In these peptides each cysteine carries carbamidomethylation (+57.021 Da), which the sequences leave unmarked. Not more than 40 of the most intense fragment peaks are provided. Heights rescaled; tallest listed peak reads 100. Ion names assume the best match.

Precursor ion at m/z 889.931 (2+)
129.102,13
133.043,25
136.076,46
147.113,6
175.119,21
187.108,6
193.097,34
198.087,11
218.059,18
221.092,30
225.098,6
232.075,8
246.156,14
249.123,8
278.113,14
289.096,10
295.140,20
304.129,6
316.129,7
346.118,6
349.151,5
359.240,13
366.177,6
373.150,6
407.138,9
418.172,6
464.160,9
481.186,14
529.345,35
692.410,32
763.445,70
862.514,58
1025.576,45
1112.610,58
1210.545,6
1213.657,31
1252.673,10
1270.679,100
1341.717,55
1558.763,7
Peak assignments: 1270.68 y12, 763.45 y7, 1112.61 y10, 862.51 y8, 1341.72 y13, 136.08 immonium Y, 1025.58 y9, 529.35 y5, 193.10 a2, 692.41 y6, 1213.66 y11, 221.09 b2, 133.04 immonium C(cam), 175.12 y1, 218.06 internal-GC, 278.11 b3, 246.16 y2, 359.24 y3, 289.10 internal-GCA, 1252.67 y12-H2O, 232.08 internal-CA, 1558.76 y15, 346.12 internal-GCAG
Top hit: GYGCAGTSYVAYGLIAR (very strong)
Mods: only the fixed ones | Chemical formula: C79H119N21O24S | Calculated monoisotopic mass: 1777.8458 Da | Share of listed intensity explained: 84% | Order not fixed by the main ion series: G1-Y2, G13-L14

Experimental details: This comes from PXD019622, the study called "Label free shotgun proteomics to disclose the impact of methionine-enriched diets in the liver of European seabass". Sample species: Dicentrarchus labrax. Sample details: material: liver; time: 85 days of feeding. Enzyme: trypsin. Acquisition instrument: Q Exactive.